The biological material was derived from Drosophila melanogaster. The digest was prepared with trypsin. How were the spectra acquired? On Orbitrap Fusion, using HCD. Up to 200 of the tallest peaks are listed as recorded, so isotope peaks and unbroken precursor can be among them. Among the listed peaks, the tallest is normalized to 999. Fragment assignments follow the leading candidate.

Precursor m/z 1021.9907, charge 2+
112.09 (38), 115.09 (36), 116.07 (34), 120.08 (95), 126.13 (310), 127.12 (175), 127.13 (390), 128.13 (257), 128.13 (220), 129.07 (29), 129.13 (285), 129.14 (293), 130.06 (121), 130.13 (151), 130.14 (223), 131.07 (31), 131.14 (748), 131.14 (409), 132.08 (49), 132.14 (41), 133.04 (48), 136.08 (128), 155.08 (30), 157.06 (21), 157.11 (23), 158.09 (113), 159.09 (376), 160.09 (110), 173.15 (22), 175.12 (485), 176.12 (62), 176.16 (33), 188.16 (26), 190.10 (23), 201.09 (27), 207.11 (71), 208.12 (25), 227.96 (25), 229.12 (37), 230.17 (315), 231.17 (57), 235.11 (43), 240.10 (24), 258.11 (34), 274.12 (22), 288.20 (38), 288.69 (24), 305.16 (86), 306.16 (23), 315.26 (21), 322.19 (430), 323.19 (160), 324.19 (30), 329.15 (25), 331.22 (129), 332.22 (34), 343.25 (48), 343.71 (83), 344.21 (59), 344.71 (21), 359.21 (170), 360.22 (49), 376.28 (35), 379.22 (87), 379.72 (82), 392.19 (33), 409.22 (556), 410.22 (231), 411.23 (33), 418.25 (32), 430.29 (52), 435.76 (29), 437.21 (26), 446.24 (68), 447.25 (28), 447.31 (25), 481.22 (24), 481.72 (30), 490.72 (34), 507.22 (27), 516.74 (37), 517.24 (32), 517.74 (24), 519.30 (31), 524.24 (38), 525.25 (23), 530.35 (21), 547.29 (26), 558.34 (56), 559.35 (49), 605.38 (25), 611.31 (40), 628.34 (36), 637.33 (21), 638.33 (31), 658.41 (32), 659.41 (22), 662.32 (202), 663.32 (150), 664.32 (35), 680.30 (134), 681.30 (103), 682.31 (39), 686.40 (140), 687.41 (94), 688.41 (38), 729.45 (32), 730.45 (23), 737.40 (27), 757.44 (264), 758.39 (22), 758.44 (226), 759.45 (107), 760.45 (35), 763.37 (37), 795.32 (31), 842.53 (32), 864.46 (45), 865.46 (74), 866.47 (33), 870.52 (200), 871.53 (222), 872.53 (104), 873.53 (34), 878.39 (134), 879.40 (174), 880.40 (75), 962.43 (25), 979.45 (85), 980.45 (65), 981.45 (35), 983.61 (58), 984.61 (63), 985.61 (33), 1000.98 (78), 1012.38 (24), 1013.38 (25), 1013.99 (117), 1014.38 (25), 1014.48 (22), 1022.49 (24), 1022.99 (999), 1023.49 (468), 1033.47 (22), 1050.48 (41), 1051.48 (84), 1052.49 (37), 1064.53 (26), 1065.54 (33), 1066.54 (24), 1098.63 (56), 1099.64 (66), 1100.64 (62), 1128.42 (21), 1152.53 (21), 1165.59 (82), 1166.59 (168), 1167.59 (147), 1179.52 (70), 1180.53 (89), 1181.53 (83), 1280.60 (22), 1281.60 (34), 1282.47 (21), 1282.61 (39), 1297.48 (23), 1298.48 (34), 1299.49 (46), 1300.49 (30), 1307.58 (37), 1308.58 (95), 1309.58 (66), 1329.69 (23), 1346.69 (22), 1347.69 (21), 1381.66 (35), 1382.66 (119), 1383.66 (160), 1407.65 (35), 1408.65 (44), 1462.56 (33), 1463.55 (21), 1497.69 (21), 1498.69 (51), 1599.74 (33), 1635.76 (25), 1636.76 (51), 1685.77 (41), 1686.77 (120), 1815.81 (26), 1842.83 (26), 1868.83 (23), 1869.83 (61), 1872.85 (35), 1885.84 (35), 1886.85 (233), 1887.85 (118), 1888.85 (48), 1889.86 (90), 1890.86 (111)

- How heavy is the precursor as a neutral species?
  From (m/z − 1.00728) × 2 we get 2041.967 Da.

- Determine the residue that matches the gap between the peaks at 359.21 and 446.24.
  Observed difference: 87.03. Matching residue: serine (S). Residue mass: 87.03.

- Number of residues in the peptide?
  The peptide has 16 residues.

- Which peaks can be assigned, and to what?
  175.12 y1
322.19 y2
409.22 y3
524.24 y4
637.33 y5
864.46 y7
1064.53 y9
1165.59 y10
1381.66 y12
359.21 b1
446.24 b2
547.29 b3
662.32 b4
763.37 b5
878.39 b6
1050.48 b8
1179.52 b9
1307.58 b10
157.11 y1-H2O
158.09 y1-NH3
305.16 y2-NH3
392.19 y3-NH3
507.22 y4-NH3
331.22 a1
418.25 a2
519.30 a3
1022.49 a8
329.15 AEQ internal
112.09 imm(R-NH3)
120.08 imm(F)
230.17 cleaved tag
126.13 tag reporter
127.12 tag reporter
127.13 tag reporter
128.13 tag reporter
128.13 tag reporter
129.13 tag reporter
129.14 tag reporter
130.13 tag reporter
130.14 tag reporter
131.14 tag reporter
131.14 tag reporter
132.14 tag reporter 13C
176.12 y1 13C
231.17 cleaved tag 13C
306.16 y2-NH3 13C
323.19 y2 13C
324.19 y2 13C2
332.22 a1 13C
360.22 b1 13C
410.22 y3 13C
411.23 y3 13C2
447.25 b2 13C
525.25 y4 13C
663.32 b4 13C
664.32 b4 13C2
1065.54 y9 13C
1066.54 y9 13C2
1180.53 b9 13C
1181.53 b9 13C2

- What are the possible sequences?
  [TMT6plex]-ESTDTDTAEQVIDSFR
Reliability: 0.99

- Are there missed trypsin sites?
  There are none.

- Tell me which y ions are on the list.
  y1, y2, y3, y4, y5, y7, y9, y10 and y12.

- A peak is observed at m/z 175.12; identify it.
  The peak at m/z 175.12 belongs to y1, i.e. the last residue (R), charge 1+.

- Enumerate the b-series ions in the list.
  b1, b2, b3, b4, b5, b6, b8, b9 and b10.